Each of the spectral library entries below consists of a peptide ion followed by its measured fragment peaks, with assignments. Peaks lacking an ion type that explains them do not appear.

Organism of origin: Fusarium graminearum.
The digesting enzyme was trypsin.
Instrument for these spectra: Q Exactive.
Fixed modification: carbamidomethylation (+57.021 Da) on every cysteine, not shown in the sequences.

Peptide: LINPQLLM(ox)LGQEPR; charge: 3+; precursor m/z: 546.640
175.119 236 y1
199.181 741 a2
227.176 338 b2
255.146 194 y2-17
272.172 751 y2
339.204 234 int PQL
340.162 193 int NPQ
341.218 253 b3
401.213 105 y3
452.288 119 int PQLL
453.246 120 int INPQ
529.273 220 y4
549.309 106 b5-17
566.331 323 b5
586.296 999 y5
649.353 153 y11^2
679.416 280 b6
699.381 877 y6
782.418 452 y7-64
846.416 378 y7
895.500 280 y8-64
959.504 195 y8
1008.583 260 y9-64
1072.586 156 y9
Probability: 0.99

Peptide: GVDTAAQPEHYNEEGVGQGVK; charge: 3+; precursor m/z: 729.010
157.098 323 b2
173.093 81 int TA
186.088 50 int GQ
189.087 88 int DT-28
199.072 158 int DT-18
200.103 116 int AQ
217.082 168 int DT
270.109 255 int DTA-18
271.140 58 int AAQ
272.125 183 b3
288.119 176 int DTA
303.203 200 y3
355.160 69 b4-18
359.157 138 int DTAA
364.160 110 int PEH
373.173 102 b4
426.200 117 b5-18
444.209 88 b5
488.284 316 y5
497.235 50 b6-18
527.228 61 int PEHY
587.351 48 y6
641.272 50 int PEHYN
644.375 272 y7
658.817 431 y12^2
723.338 54 y13^2
762.857 68 y14-18^2
763.356 141 y14-17^2
770.314 61 int PEHYNE
771.864 999 y14^2
773.419 180 y8
826.888 243 y15-18^2
827.385 449 y15-17^2
871.413 299 y16^2
898.419 60 y17-17^2
902.458 162 y9
906.933 240 y17^2
957.458 175 y18^2
1005.973 80 y19-18^2
1006.465 123 b10
1014.970 216 y19^2
1016.504 318 y10
1179.569 318 y11
1316.626 173 y12
1445.662 52 y13
1524.706 60 y14-18
1525.709 73 y14-17
1542.719 492 y14
Probability: 0.99

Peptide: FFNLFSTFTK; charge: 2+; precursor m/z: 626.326
87.056 37 imm N
120.081 999 imm F
129.103 30 y1-18
130.087 25 y1-17
147.113 41 y1
200.140 60 int NL-28
221.129 12 int TF-28
228.135 34 int NL
230.151 13 y2-18
248.161 69 y2
249.124 13 int TF
262.119 46 int FN
267.150 360 a2
295.145 106 b2
318.145 41 int FST-18
336.157 16 int FST
375.204 63 int FNL
395.230 62 y3
409.187 89 b3
437.203 12 int STFT
496.278 58 y4
522.274 17 b4
565.298 16 y5-18
583.311 133 y5
712.364 17 y6-18
730.378 153 y6
843.464 68 y7
939.497 14 y8-18
940.478 32 y8-17
957.506 159 y8
1087.547 11 y9-17
1104.580 27 y9
Probability: 0.99

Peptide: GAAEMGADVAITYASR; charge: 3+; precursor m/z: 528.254
129.066 156 b2
136.076 180 imm Y
143.118 36 int VA-28
158.093 45 y1-17
171.113 36 int VA
173.092 46 int AE-28
175.120 176 y1
187.108 98 int DV-28
187.145 34 int IT-28
200.104 128 b3
201.088 122 int AE
215.103 36 int DV
215.139 57 int IT
237.124 124 int TY-28
244.093 106 int GAD
245.124 79 y2-17
260.107 40 int MGA
262.150 63 y2
265.119 55 int TY
316.163 79 y3-17
329.147 79 b4
333.189 289 y3
375.133 106 int MGAD
460.188 66 b5
479.226 35 y4-17
496.253 479 y4
579.294 51 y5-18
580.275 48 y5-17
597.301 999 y5
685.257 43 b8-18
692.380 50 y6-18
703.273 103 b8
710.385 490 y6
763.411 65 y7-18
781.422 347 y7
855.372 35 b10-18
995.511 62 y9
1123.567 55 y11
Probability: 0.99

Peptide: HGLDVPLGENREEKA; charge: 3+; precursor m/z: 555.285
143.118 34 int GL-28
167.093 34 a2
171.113 37 int GL
183.149 79 int PL-28
195.088 165 b2
200.140 416 y2-18
211.144 36 int PL
218.150 60 y2
286.140 119 int GLD
290.162 81 b3-18
308.172 67 b3
310.164 56 b6^2
373.695 31 y6^2
385.210 123 int GLDV
423.200 325 b4
494.273 169 a5
522.268 999 b5
549.286 41 p-18^3
549.608 34 p-17^3
571.797 155 y10^2
723.851 39 b13^2
728.377 34 y6-18
746.381 88 y6
915.421 34 y8-17
932.444 436 y8
1045.531 168 y9
1142.587 197 y10
Probability: 0.99